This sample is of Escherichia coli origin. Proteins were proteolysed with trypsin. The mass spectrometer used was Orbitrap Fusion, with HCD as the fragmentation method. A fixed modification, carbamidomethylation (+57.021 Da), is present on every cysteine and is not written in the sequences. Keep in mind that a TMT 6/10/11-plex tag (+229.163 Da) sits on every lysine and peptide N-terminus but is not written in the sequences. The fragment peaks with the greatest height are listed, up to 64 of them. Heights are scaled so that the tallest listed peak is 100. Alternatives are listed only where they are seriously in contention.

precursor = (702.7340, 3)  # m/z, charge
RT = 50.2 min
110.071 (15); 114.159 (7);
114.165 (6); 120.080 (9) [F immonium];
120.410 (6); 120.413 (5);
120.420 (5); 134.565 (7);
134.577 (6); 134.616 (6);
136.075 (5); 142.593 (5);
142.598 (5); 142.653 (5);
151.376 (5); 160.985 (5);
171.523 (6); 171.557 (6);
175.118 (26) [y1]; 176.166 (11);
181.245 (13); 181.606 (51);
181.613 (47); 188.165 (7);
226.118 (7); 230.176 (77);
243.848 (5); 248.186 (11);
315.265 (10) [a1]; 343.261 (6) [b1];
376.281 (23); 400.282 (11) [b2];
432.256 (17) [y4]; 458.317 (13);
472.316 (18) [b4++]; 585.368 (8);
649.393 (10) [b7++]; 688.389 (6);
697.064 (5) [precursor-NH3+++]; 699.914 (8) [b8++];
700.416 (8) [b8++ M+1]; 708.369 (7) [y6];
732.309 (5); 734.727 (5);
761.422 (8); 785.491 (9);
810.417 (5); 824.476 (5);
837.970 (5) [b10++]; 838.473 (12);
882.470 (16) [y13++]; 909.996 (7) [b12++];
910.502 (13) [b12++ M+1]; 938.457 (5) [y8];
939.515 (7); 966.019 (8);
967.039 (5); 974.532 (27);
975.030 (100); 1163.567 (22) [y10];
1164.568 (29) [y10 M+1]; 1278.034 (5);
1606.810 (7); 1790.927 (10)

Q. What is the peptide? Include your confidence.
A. LGWKPQETFESGIR (prob. 99%)

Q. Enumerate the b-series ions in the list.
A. b1, b2, b4, b7, b8, b10 and b12.

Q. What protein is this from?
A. dTDP-glucose 4,6-dehydratase 1 (rfbB, P37759), residues 315 to 328.

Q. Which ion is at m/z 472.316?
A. m/z 472.316: b4++, the first 4 residues (LGWK), charge 2+.